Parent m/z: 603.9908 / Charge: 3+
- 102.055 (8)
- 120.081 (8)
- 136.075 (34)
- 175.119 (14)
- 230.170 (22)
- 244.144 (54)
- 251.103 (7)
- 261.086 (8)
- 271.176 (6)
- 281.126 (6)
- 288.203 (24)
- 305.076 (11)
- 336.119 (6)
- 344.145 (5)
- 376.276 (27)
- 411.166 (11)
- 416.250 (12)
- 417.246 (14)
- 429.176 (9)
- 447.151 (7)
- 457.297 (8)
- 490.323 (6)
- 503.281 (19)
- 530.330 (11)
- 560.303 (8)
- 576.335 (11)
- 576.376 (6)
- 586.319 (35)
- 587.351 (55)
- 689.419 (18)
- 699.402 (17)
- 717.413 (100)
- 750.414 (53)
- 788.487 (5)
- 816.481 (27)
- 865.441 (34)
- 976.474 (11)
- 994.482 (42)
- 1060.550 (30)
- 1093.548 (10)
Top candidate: (+229.16)-WSTLVEDYGLELR
How sure: 0.99
Modifications: a TMT 6/10/11-plex tag on the N-terminus; Chemical formula: C80[13C]4H129N18[15N]O25; Mass error: -0.3 ppm; Share of listed intensity explained: 78%; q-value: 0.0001; Protein match: PCI domain-containing protein (PSMD12, A0ABI8A307); Residues: 399-411; Organism: Felis catus; Observed mass: 1808.951 Da; Residues whose order the peaks leave open: T3-L4
Fragment ions:
- 102.055: E immonium
- 136.075: Y immonium
- 175.119: y1
- 230.170: intact tag
- 271.176: y2-NH3
- 288.203: y2
- 336.119: internal DYG
- 344.145: internal VED
- 416.250: b1
- 417.246: y3
- 503.281: b2
- 530.330: y4
- 576.335: a3
- 586.319: b3-H2O
- 587.351: y5
- 689.419: a4
- 699.402: b4-H2O
- 717.413: b4
- 750.414: y6
- 788.487: a5
- 816.481: b5
- 865.441: y7
- 976.474: y8-H2O
- 994.482: y8
- 1060.550: b7
- 1093.548: y9

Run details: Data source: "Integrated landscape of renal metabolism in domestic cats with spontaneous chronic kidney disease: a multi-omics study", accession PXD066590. Sample: Felis catus. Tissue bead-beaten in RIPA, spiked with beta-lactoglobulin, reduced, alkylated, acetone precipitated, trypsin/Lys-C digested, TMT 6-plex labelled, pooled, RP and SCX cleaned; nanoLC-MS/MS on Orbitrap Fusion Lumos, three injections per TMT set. Sample details: material: kidney medulla. Peptides were generated by digestion with trypsin. Data acquired on Orbitrap Fusion Lumos.